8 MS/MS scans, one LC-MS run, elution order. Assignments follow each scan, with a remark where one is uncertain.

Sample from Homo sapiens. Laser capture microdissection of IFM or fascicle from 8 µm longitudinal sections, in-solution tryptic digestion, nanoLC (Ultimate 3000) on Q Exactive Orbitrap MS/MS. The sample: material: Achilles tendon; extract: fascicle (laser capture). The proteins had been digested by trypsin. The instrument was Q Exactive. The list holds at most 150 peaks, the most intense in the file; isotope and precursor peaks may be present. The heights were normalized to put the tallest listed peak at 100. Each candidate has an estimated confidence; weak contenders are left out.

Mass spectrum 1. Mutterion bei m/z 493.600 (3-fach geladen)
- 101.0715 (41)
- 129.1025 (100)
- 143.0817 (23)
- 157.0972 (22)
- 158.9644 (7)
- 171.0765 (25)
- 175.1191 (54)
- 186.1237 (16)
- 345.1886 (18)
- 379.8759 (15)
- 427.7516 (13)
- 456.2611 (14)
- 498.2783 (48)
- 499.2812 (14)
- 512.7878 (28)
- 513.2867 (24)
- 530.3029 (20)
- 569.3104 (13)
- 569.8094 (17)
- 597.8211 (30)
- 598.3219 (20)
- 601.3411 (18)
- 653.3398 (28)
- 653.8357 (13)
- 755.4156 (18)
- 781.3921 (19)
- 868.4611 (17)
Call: GVQGP(ox)P(ox)GPAGKP(ox)GRR
ID confidence: medium
Not ruled out: n/a
Measured neutral mass: 1477.778 Da
Peaks accounted for: Q immonium (101.0715), a_2 (129.1025), internal GP(ox)-CO (143.0817), b_2 (157.0972), internal GP(ox) (171.0765), y_1 (175.1191), internal GK (186.1237), y_8²⁺ (427.7516), y_9²⁺ (456.2611), y_10²⁺ (512.7878), y_10²⁺ iso1 (513.2867), y_11²⁺ (569.3104), y_11²⁺ iso1 (569.8094), y_12²⁺ (597.8211), y_12²⁺ iso1 (598.3219), y_13-NH3²⁺ (653.3398), y_13-NH3²⁺ iso1 (653.8357)

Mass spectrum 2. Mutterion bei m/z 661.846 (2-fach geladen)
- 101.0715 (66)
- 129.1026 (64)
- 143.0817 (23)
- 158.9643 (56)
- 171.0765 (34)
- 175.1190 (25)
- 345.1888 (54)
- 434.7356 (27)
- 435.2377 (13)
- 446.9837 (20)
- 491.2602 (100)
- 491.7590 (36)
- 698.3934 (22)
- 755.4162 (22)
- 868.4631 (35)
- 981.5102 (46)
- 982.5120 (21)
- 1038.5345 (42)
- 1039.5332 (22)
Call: GVQGP(ox)P(ox)GPAGKP(ox)GR
ID confidence: medium
Not ruled out: n/a
Measured neutral mass: 1321.677 Da
Peaks accounted for: Q immonium (101.0715), a_2 (129.1026), internal GP(ox)-CO (143.0817), internal GP(ox) (171.0765), y_1 (175.1190), y_3 (345.1888), y_9²⁺ (434.7356), y_9²⁺ iso1 (435.2377), y_10²⁺ (491.2602), y_10²⁺ iso1 (491.7590), y_7 (698.3934), y_8 (755.4162), y_9 (868.4631), y_10 (981.5102), y_10 iso1 (982.5120), y_11 (1038.5345), y_11 iso1 (1039.5332)

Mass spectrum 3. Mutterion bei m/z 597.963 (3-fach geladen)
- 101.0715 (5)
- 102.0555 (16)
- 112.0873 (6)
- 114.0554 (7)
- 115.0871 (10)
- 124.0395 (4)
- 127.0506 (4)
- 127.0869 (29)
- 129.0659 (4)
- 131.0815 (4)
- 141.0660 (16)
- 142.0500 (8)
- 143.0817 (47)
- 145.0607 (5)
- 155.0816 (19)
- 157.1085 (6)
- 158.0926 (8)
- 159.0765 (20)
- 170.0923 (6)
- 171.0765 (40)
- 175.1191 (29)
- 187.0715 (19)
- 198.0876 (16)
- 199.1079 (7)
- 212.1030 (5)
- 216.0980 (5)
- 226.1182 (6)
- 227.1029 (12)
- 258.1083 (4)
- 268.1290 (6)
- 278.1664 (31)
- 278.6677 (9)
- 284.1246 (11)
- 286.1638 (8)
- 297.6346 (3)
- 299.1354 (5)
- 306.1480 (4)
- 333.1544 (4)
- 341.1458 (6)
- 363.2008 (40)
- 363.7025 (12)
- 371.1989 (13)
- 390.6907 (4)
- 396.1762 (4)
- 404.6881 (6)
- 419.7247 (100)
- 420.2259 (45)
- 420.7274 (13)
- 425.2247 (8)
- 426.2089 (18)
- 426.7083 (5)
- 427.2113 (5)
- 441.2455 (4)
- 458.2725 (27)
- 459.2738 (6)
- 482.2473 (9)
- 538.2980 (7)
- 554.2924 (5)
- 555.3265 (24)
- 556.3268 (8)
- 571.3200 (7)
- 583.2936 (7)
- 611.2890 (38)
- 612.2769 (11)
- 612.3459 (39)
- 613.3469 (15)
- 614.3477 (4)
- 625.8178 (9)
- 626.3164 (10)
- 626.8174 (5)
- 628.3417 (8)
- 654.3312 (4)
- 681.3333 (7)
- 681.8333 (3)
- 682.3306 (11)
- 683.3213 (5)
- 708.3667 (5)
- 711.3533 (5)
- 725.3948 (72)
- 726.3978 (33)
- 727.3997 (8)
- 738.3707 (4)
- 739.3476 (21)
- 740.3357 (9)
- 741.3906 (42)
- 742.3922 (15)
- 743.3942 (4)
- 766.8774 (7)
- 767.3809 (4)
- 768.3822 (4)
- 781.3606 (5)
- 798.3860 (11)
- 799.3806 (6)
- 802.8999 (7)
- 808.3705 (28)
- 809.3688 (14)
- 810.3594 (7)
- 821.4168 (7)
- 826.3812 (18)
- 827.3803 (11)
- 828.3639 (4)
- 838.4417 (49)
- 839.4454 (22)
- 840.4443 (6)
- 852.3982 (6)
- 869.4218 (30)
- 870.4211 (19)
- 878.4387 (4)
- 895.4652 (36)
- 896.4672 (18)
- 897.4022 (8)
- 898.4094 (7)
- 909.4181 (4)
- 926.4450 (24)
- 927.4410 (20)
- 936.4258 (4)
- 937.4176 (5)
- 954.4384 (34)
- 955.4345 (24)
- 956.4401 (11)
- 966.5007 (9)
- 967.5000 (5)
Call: RGPNGEAGSAGP(ox)P(ox)GPP(ox)GLR
ID confidence: medium
Not ruled out: n/a
Measured neutral mass: 1790.867 Da
Peaks accounted for: internal AG-CO (101.0715), E immonium (102.0555), R-NH3 immonium (112.0873), internal GS-H2O (127.0506), internal GP-CO (127.0869), internal AG (129.0659), internal SA-CO (131.0815), internal SA-H2O (141.0660), internal GP(ox)-CO (143.0817), internal GS (145.0607), internal GP (155.0816), y_1-H2O (157.1085), y_1-NH3 (158.0926), internal SA (159.0765), internal GP(ox) (171.0765), y_1 (175.1191), internal GE (187.0715), internal AGS-H2O (198.0876), internal P(ox)P(ox)-CO (199.1079), internal PN (212.1030), internal AGS (216.0980), internal P(ox)P(ox) (227.1029), internal GEA (258.1083), internal P(ox)GP (268.1290), y_5²⁺ (278.1664), y_5²⁺ iso1 (278.6677), internal GP(ox)P(ox) (284.1246), b_6-NH3²⁺ (297.6346), b_6²⁺ (306.1480), b_7-NH3²⁺ (333.1544), internal GP(ox)P(ox)G (341.1458), y_7²⁺ (363.2008), y_7²⁺ iso1 (363.7025), b_9-H2O²⁺ (404.6881), y_8²⁺ (419.7247), y_8²⁺ iso1 (420.2259), y_8²⁺ iso2 (420.7274), b_4 (425.2247), y_4-NH3 (441.2455), y_4 (458.2725), y_4 iso1 (459.2738), b_5 (482.2473), y_5-NH3 (538.2980), y_5 (555.3265), y_5 iso1 (556.3268), a_6 (583.2936), b_6 (611.2890), y_6 (612.3459), y_6 iso1 (613.3469), y_6 iso2 (614.3477), a_7 (654.3312), b_7 (682.3306), y_7-NH3 (708.3667), a_8 (711.3533), y_7 (725.3948), y_7 iso1 (726.3978), y_7 iso2 (727.3997), b_8 (739.3476), y_17-NH3²⁺ (781.3606), a_9 (798.3860), b_9-H2O (808.3705), b_9-H2O iso1 (809.3688), y_8-NH3 (821.4168), b_9 (826.3812), b_9 iso1 (827.3803), y_8 (838.4417), y_8 iso1 (839.4454), y_8 iso2 (840.4443), y_9-NH3 (878.4387), y_9 (895.4652), y_9 iso1 (896.4672), a_11 (926.4450), a_11 iso1 (927.4410), b_11-H2O (936.4258), b_11-NH3 (937.4176), b_11 (954.4384), b_11 iso1 (955.4345), b_11 iso2 (956.4401), y_10 (966.5007), y_10 iso1 (967.5000)

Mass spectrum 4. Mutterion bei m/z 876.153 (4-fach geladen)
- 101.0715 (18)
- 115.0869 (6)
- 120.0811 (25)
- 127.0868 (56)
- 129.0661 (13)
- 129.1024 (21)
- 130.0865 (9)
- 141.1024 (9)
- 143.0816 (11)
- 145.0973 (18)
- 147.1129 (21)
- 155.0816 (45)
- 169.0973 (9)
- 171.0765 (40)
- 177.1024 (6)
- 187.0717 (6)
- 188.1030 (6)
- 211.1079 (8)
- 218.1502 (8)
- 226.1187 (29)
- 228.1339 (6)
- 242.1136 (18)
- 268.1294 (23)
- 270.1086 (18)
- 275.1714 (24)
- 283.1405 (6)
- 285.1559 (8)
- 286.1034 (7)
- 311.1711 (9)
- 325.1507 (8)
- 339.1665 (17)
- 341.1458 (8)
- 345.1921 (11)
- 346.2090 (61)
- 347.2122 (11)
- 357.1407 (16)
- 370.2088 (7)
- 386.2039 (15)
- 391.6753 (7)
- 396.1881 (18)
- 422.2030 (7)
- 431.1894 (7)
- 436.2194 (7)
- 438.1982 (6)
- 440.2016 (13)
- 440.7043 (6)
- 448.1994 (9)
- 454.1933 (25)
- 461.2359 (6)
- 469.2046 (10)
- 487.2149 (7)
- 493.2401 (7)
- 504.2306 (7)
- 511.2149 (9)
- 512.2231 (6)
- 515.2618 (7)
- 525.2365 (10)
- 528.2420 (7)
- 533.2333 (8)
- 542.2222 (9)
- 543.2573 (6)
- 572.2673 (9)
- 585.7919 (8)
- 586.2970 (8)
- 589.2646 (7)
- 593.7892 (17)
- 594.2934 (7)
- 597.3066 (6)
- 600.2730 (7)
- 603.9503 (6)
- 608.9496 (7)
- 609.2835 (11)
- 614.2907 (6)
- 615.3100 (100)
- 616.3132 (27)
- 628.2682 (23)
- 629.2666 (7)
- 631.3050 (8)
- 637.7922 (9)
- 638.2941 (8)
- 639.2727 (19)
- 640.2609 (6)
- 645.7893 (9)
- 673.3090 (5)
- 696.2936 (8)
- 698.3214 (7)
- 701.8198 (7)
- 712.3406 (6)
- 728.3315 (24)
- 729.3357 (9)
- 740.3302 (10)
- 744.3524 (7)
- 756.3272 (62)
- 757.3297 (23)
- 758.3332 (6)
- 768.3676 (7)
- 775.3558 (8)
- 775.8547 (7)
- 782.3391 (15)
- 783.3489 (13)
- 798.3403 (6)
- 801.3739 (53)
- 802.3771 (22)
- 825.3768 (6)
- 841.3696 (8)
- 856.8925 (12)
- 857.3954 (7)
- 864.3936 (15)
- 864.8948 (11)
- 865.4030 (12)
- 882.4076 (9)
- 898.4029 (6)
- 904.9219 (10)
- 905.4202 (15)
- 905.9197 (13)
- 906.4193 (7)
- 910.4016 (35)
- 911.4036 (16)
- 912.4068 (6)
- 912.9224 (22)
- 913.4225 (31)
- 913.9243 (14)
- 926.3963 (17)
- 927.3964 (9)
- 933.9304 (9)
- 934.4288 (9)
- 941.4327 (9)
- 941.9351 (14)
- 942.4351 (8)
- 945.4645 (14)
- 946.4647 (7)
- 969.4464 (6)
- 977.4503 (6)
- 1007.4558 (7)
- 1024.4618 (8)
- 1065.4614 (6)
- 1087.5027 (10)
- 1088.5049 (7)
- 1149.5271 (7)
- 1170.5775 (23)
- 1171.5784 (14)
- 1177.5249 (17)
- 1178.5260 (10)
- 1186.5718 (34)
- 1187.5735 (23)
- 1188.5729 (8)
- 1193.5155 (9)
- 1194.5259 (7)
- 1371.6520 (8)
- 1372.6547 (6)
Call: unidentified
Measured neutral mass: 3500.583 Da

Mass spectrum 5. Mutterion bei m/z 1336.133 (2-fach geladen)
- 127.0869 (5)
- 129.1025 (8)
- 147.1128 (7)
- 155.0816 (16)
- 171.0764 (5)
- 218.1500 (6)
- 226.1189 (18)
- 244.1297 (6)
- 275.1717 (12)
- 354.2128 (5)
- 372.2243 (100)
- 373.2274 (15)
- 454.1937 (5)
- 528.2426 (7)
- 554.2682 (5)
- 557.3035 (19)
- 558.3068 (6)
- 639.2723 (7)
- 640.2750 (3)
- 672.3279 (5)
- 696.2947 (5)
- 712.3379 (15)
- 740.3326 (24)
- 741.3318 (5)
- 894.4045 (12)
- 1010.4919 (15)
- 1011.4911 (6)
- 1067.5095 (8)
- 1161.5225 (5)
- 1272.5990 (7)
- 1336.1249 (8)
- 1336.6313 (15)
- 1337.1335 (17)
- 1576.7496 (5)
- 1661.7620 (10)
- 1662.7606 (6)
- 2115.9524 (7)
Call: GAPGDRGEPGPP(ox)GPAGFAGPP(ox)GADGQPGAK
ID confidence: very low
Not ruled out: n/a
Measured neutral mass: 2670.251 Da
Peaks accounted for: internal PG-CO (127.0869), y_1-H2O (129.1025), y_1 (147.1128), internal PG (155.0816), internal P(ox)G (171.0764), y_2 (218.1500), b_3 (226.1189), y_3 (275.1717), y_4-H2O (354.2128), y_4 (372.2243), y_4 iso1 (373.2274), internal PP(ox)GAD (454.1937), b_6 (554.2682), y_6 (557.3035), y_6 iso1 (558.3068), y_7 (672.3279), a_8 (712.3379), b_8 (740.3326), b_8 iso1 (741.3318), b_10 (894.4045), y_11 (1010.4919), y_11 iso1 (1011.4911), y_12 (1067.5095), b_13 (1161.5225), parent²⁺ (1336.1249), parent²⁺ iso1 (1336.6313), parent²⁺ iso2 (1337.1335), b_19 (1661.7620), b_19 iso1 (1662.7606)

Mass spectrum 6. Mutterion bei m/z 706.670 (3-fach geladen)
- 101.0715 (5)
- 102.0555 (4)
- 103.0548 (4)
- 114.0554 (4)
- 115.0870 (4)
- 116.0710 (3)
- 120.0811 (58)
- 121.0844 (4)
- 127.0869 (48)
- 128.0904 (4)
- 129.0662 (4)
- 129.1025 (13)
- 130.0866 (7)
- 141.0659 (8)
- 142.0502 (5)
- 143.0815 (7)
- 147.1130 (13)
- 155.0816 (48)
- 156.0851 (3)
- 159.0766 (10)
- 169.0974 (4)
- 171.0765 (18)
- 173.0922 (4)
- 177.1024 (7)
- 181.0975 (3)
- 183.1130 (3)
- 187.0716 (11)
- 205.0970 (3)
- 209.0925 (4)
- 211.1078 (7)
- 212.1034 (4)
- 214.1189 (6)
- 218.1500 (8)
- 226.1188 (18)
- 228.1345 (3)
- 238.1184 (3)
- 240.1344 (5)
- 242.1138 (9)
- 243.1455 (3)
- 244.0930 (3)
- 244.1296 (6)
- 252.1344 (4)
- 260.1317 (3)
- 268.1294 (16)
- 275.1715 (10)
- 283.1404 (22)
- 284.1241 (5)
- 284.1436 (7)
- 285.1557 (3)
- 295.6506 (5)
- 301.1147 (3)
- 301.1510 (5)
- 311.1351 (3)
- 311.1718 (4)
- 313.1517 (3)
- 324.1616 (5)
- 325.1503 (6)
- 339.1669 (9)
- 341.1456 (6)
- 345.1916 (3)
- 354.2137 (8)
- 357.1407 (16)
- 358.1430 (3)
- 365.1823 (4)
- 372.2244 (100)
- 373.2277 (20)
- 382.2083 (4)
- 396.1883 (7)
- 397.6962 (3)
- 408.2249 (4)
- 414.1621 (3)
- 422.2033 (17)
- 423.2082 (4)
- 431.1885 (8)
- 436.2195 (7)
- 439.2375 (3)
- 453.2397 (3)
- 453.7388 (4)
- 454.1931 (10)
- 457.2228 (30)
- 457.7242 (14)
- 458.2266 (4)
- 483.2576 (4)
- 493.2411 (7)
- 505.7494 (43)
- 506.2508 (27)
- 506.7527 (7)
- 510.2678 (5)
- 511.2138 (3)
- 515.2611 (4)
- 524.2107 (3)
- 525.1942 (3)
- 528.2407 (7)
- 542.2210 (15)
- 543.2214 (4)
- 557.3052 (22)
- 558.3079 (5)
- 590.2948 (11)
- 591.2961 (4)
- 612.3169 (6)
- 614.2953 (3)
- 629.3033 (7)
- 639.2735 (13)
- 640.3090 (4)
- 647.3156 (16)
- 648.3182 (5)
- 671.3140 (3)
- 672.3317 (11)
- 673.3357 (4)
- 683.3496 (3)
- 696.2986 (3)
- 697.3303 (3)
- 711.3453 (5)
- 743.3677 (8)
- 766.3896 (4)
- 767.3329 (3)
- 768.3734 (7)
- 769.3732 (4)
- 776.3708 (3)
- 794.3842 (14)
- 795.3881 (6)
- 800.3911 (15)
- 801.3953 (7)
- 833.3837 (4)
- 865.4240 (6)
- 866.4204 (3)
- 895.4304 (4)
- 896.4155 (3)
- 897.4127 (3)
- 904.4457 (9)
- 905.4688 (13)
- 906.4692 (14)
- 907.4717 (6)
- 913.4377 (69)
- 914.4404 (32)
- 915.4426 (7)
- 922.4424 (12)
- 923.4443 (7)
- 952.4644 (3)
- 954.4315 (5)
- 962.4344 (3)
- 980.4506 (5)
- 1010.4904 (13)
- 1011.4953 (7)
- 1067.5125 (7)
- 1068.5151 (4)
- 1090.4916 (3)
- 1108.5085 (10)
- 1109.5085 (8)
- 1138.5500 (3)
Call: GEP(ox)GPPGPAGFAGPP(ox)GADGQPGAK
ID confidence: low
Not ruled out: GEPGPP(ox)GPAGFAGPP(ox)GADGQPGAK (very low); GEPGP(ox)PGPAGFAGPP(ox)GADGQPGAK (very low)
Same sequence; the site is what is uncertain.
Measured neutral mass: 2116.988 Da
Peaks accounted for for the leading candidate: Q immonium (101.0715), E immonium (102.0555), F immonium (120.0811), F immonium iso1 (121.0844), internal GP-CO (127.0869), internal GP-CO iso1 (128.0904), internal AG (129.0662), y_1-H2O (129.1025), y_1-NH3 (130.0866), internal P(ox)G-CO (143.0815), y_1 (147.1130), internal GP (155.0816), internal GP iso1 (156.0851), a_2 (159.0766), internal PA (169.0974), internal P(ox)G (171.0765), internal GF-CO (177.1024), internal PP(ox)-CO (183.1130), b_2 (187.0716), internal GF (205.0970), internal PP(ox) (211.1078), y_2 (218.1500), internal QP (226.1188), internal P(ox)GA (242.1138), internal GAD (244.0930), internal GPP (252.1344), internal P(ox)GP (268.1294), y_3 (275.1715), internal GQP (283.1404), internal GQP iso1 (284.1436), internal DGQ (301.1147), internal GPP(ox)G (325.1503), internal AGPP(ox) (339.1669), y_4-H2O (354.2137), b_4 (357.1407), b_4 iso1 (358.1430), internal P(ox)GPP (365.1823), y_4 (372.2244), y_4 iso1 (373.2277), internal P(ox)GADG (414.1621), internal P(ox)GPPG (422.2033), internal P(ox)GPPG iso1 (423.2082), b_5 (454.1931), y_10²⁺ (457.2228), y_10²⁺ iso1 (457.7242), y_10²⁺ iso2 (458.2266), y_5-NH3 (483.2576), y_11²⁺ (505.7494), y_11²⁺ iso1 (506.2508), y_11²⁺ iso2 (506.7527), internal PP(ox)GADG (511.2138), internal P(ox)GADGQ (542.2210), internal P(ox)GADGQ iso1 (543.2214), y_6 (557.3052), y_6 iso1 (558.3079), y_7 (672.3317), y_7 iso1 (673.3357), y_8 (743.3677), y_9 (800.3911), y_9 iso1 (801.3953), b_10 (833.3837), y_10-H2O (895.4304), y_10-NH3 (896.4155), y_10-NH3 iso1 (897.4127), y_10 (913.4377), y_10 iso1 (914.4404), y_10 iso2 (915.4426), b_11-H2O (962.4344), b_11 (980.4506), y_11 (1010.4904), y_11 iso1 (1011.4953), y_12 (1067.5125), y_12 iso1 (1068.5151), b_13-H2O (1090.4916), b_13 (1108.5085), b_13 iso1 (1109.5085), y_13 (1138.5500)

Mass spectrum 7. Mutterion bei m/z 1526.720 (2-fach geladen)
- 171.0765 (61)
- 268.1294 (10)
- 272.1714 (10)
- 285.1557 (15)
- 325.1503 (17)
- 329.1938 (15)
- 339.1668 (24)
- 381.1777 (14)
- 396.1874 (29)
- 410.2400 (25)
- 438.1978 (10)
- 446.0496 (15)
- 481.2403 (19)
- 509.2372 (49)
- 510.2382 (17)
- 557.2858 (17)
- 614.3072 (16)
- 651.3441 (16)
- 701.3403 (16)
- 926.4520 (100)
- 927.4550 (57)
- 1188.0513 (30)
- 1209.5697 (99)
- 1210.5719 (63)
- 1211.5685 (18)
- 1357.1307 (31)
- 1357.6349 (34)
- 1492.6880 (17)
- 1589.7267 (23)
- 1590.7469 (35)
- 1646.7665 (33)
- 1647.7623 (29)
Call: GLP(ox)GPP(ox)GAP(ox)GPQGFQGPPGEPGEPGASGPMGPR
ID confidence: very low
Not ruled out: n/a
Measured neutral mass: 3051.425 Da
Peaks accounted for: internal P(ox)G (171.0765), internal P(ox)GP (268.1294), y_2 (272.1714), internal GPP(ox)G (325.1503), y_3 (329.1938), internal PP(ox)GA (339.1668), internal P(ox)GPP(ox) (381.1777), internal P(ox)GPQ (396.1874), internal P(ox)GPP(ox)G (438.1978), internal P(ox)GPP(ox)GA (509.2372), internal P(ox)GPP(ox)GA iso1 (510.2382), y_5 (557.2858), y_6 (614.3072), y_7 (701.3403), y_10 (926.4520), y_10 iso1 (927.4550), y_13 (1209.5697), y_13 iso1 (1210.5719), y_13 iso2 (1211.5685), y_16 (1492.6880), y_17 (1589.7267), y_18 (1646.7665), y_18 iso1 (1647.7623)

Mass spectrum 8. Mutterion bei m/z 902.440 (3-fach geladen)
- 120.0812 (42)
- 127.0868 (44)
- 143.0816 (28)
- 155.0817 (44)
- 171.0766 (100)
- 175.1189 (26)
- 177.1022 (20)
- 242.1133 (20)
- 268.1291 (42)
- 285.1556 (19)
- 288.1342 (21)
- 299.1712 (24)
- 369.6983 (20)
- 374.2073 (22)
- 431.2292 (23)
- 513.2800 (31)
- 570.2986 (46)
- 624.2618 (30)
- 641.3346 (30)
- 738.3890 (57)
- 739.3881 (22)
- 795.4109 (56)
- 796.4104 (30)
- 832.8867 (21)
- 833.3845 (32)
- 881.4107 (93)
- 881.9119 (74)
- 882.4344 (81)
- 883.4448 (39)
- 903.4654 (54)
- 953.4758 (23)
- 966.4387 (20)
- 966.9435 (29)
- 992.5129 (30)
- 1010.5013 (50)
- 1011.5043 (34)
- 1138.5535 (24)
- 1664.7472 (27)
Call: GFTGLQGLP(ox)GPP(ox)GPSGDQGASGPAGPSGPR
ID confidence: very low
Not ruled out: n/a
Measured neutral mass: 2704.298 Da
Peaks accounted for: F immonium (120.0812), internal GP-CO (127.0868), internal P(ox)G-CO (143.0816), internal GP (155.0817), internal P(ox)G (171.0766), y_1 (175.1189), a_2 (177.1022), internal GPS (242.1133), internal P(ox)GP (268.1291), b_3-H2O (288.1342), internal GLQ (299.1712), y_8²⁺ (369.6983), y_5 (513.2800), y_6 (570.2986), y_7 (641.3346), y_8 (738.3890), y_8 iso1 (739.3881), y_9 (795.4109), y_9 iso1 (796.4104), y_19²⁺ (832.8867), y_19²⁺ iso1 (833.3845), y_20²⁺ (881.4107), y_20²⁺ iso1 (881.9119), y_10 (882.4344), y_10 iso1 (883.4448), y_11 (953.4758), y_22²⁺ (966.4387), y_22²⁺ iso1 (966.9435), y_12 (1010.5013), y_12 iso1 (1011.5043), y_13 (1138.5535), y_19 (1664.7472)